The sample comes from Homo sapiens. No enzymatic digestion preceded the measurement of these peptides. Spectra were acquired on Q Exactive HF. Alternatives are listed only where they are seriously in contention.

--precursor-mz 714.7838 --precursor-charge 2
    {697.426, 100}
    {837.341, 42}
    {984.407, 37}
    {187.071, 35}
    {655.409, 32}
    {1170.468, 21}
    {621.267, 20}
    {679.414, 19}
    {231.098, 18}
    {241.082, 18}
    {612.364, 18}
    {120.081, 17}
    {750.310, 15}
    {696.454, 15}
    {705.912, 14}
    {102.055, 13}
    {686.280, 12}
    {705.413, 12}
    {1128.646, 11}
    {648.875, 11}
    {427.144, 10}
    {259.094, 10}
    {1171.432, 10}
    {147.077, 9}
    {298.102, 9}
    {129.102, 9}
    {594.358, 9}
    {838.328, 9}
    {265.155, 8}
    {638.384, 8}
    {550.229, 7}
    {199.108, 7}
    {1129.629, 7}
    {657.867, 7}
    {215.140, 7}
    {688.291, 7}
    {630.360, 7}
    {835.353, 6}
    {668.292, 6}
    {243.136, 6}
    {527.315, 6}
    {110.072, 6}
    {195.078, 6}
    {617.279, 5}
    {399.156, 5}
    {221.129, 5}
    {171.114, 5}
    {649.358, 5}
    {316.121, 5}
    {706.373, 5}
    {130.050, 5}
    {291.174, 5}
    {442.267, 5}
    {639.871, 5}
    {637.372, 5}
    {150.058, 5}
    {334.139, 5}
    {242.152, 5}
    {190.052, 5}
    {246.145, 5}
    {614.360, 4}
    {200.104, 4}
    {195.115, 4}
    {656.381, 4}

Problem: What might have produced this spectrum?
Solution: EEGEFSEAREDM
Estimated probability: 0.99

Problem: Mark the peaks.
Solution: 102.06 is a1; 120.08 is imm F; 150.06 is y1; 231.10 is a2; 241.08 is b2-H2O; 259.09 is b2; 298.10 is b3-H2O; 334.14 is GEF internal; 427.14 is b4-H2O; 550.23 is y4; 621.27 is y5; 750.31 is y6; 837.34 is y7; 984.41 is y8; 1170.47 is y10

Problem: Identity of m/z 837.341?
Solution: Peak at m/z 837.341, assigned y7: the last 7 residues (SEAREDM), charge 1+.

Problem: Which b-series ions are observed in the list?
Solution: b2.

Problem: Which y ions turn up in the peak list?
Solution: y1, y4, y5, y6, y7, y8 and y10.

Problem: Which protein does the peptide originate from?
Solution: Tubulin alpha-1A chain (TUBA1A, Q71U36), residues 414 to 425; the same sequence is also encoded elsewhere (other genes: 3).